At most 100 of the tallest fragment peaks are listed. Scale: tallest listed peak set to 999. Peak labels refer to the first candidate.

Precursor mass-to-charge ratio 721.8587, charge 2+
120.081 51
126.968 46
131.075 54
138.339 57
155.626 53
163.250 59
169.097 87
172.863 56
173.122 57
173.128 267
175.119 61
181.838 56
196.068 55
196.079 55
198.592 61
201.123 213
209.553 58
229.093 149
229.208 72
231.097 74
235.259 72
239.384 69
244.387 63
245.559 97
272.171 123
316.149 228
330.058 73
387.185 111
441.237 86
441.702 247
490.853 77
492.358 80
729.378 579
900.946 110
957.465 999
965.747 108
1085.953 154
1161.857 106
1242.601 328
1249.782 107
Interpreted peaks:
  957.47 y9
  729.38 y7
  1242.60 y12
  173.13 a2
  316.15 b3
  201.12 b2
  229.09 int NN
  387.19 b4
Candidates, best first:
- SLDAVNNPEADVAK (0.90)
PTMs: none; Chemical formula: C60H99N17O24; Error: -1.4 ppm; Bonds covered: 5 of 13; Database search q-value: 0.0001; Measured neutral mass: 1441.703 Da; Residues whose order the peaks leave open: S1-L2, P8-K14

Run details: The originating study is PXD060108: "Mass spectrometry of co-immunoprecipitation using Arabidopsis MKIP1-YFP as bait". Source organism: Arabidopsis thaliana. Experimental condition: strain: Col-0; extract: anti-YFP co-immunoprecipitate. The proteins had been digested by trypsin. Measured on Q Exactive. Fragment peaks have been charge-reduced to 1+ wherever their charge could be determined.